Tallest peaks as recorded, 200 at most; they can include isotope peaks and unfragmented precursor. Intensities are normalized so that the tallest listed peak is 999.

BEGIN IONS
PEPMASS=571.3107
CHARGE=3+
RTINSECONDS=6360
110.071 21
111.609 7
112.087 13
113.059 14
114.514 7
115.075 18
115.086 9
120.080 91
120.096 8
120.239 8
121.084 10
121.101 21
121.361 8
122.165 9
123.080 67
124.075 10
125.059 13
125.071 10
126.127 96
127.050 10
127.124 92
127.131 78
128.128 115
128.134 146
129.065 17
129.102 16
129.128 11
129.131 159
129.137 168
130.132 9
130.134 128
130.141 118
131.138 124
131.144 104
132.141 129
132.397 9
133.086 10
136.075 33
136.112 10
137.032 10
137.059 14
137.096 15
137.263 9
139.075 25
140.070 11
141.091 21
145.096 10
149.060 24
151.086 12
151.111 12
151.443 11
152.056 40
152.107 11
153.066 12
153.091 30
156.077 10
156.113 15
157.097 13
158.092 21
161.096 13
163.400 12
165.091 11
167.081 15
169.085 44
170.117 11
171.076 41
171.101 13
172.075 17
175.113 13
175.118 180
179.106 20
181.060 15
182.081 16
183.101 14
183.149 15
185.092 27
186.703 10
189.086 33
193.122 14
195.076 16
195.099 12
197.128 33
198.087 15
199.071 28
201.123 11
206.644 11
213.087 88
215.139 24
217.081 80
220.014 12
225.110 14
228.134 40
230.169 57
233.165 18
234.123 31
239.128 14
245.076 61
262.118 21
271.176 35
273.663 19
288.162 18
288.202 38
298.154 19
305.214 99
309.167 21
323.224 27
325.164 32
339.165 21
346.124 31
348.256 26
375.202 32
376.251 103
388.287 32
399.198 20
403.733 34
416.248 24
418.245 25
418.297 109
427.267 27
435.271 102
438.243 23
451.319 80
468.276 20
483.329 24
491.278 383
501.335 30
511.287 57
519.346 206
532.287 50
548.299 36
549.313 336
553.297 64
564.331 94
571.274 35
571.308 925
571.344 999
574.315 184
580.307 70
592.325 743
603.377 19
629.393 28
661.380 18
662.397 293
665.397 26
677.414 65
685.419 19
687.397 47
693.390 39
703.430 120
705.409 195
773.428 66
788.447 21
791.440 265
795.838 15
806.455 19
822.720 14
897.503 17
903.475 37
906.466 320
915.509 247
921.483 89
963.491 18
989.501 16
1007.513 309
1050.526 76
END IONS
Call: [+304.2071]-ADTLTDEINFLR
Match confidence: 99%
Close rivals: none in contention
Molecular formula: C69[13C]7H123N17[15N]2O25
Theoretical neutral mass: 1710.9113 Da
Explained intensity: 65%
Measured neutral mass: 1710.910 Da
Marked peaks:
175.118 y1
288.202 y2
435.271 y3
549.313 y4
662.397 y5
791.440 y6
906.466 y7
1007.513 y8
376.251 b1
491.278 b2
592.325 b3
705.409 b4
806.455 b5
921.483 b6
1050.526 b7
158.092 y1-NH3
271.176 y2-NH3
418.245 y3-NH3
532.287 y4-NH3
773.428 y6-H2O
989.501 y8-H2O
574.315 b3-H2O
687.397 b4-H2O
788.447 b5-H2O
903.475 b6-H2O
348.256 a1
564.331 a3
677.414 a4
571.308 parent^3
189.086 DT-CO internal
197.128 TL-H2O internal
199.071 DT-H2O internal
215.139 TL internal
217.081 DT internal
228.134 IN internal
234.123 NF-CO internal
245.076 DE internal
262.118 NF internal
346.124 TDE internal
375.202 INF internal
112.087 imm R-NH3
120.080 imm F
305.214 tag ion
126.127 reporter ion
127.124 reporter ion
127.131 reporter ion
128.128 reporter ion
128.134 reporter ion
129.128 reporter ion
129.131 reporter ion
129.137 reporter ion
130.132 reporter ion
130.134 reporter ion
130.141 reporter ion
131.138 reporter ion
131.144 reporter ion
132.141 reporter ion
121.084 imm F 13C

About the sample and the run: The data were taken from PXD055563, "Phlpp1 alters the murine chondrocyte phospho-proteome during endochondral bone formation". Sample: Mus musculus. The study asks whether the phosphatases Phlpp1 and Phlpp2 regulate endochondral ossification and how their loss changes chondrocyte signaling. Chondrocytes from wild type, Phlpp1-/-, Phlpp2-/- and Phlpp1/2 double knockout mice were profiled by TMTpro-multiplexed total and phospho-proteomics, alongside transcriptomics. Conditions of this sample: material: chondrocytes; extract: phosphopeptide enriched (Fe-NTA); fraction: 10. Digestion of the proteins employed trypsin. The instrument was Orbitrap Fusion Lumos.